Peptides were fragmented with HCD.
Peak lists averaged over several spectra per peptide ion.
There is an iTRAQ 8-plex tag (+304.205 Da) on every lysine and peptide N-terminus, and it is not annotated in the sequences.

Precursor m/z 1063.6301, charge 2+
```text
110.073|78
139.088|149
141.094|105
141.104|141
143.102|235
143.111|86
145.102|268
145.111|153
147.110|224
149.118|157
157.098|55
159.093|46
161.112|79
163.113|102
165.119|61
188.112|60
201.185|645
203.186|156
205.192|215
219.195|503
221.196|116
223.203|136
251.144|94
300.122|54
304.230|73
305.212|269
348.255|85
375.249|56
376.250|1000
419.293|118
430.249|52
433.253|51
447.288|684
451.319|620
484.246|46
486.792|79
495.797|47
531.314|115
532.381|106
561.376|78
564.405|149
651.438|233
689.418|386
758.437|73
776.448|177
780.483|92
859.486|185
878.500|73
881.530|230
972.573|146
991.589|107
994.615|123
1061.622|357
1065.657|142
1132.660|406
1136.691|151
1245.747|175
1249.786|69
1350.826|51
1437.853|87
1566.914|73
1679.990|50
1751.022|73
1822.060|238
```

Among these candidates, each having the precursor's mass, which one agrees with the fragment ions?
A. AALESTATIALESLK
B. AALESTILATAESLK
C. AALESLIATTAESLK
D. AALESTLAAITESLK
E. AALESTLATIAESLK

AALESTLAAITESLK, option D.

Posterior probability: 99%
Matched peaks: 451.319 y1, 564.405 y2, 651.438 y3, 780.483 y4, 881.530 y5, 994.615 y6, 1065.657 y7, 1136.691 y8, 1249.786 y9, 1350.826 y10, 1437.853 y11, 1566.914 y12, 1679.990 y13, 1751.022 y14, 376.250 b1, 447.288 b2, 689.418 b4, 776.448 b5, 1061.622 b8, 1132.660 b9, 1245.747 b10, 758.437 b5-H2O, 859.486 b6-H2O, 972.573 b7-H2O, 348.255 a1, 419.293 a2, 532.381 a3, 305.212 intact tag